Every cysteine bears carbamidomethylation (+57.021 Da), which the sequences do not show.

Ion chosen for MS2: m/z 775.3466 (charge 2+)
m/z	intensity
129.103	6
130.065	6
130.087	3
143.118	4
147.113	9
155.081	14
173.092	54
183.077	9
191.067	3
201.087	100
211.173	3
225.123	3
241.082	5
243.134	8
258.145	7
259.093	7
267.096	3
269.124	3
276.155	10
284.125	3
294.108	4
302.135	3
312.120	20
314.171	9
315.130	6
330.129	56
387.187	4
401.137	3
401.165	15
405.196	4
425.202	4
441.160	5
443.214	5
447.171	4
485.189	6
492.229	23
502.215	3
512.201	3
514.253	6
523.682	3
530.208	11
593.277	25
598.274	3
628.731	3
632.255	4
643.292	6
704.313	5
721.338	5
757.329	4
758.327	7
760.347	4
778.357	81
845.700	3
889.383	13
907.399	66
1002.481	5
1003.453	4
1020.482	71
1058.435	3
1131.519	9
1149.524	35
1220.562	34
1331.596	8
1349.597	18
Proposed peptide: AEEAELEGQTSEEK (firm)
Modified residues: none | Formula: C62H100N16O30 | Bonds covered: 12 of 13
Fragment assignments: y1+ = 147.113 | y2+ = 276.155 | y3+ = 405.196 | y4+ = 492.229 | y5+ = 593.277 | y6+ = 721.338 | y7+ = 778.357 | y8+ = 907.399 | y9+ = 1020.482 | y10+ = 1149.524 | y11+ = 1220.562 | y12+ = 1349.597 | b2+ = 201.087 | b3+ = 330.129 | b4+ = 401.165 | b5+ = 530.208 | b6+ = 643.292 | y1-H2O+ = 129.103 | y1-NH3+ = 130.087 | y2-H2O+ = 258.145 | y3-H2O+ = 387.187 | y6-NH3+ = 704.313 | y7-H2O+ = 760.347 | y8-H2O+ = 889.383 | y9-H2O+ = 1002.481 | y9-NH3+ = 1003.453 | y10-H2O+ = 1131.519 | y12-H2O+ = 1331.596 | b2-H2O+ = 183.077 | b3-H2O+ = 312.120 | b5-H2O+ = 512.201 | a2+ = 173.092 | a3+ = 302.135 | a5+ = 502.215 | EL-H2O internal = 225.123 | EE-H2O internal = 241.082 | EL internal = 243.134 | EE internal = 259.093 | AEL internal = 314.171 | EGQ internal = 315.130 | EAEL internal = 443.214 | TSEE internal = 447.171

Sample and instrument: In terms of species, the sample is from Trichoplusia ni. Sample details: strain: High Five cells; material: purified recombinant human UBR4/KCMF1/CALM1 complex with copurified insect proteins; extract: HisTrap affinity and size-exclusion purification. The sample was digested using trypsin. Instrument used: Orbitrap Exploris 480. Fragmentation used: HCD.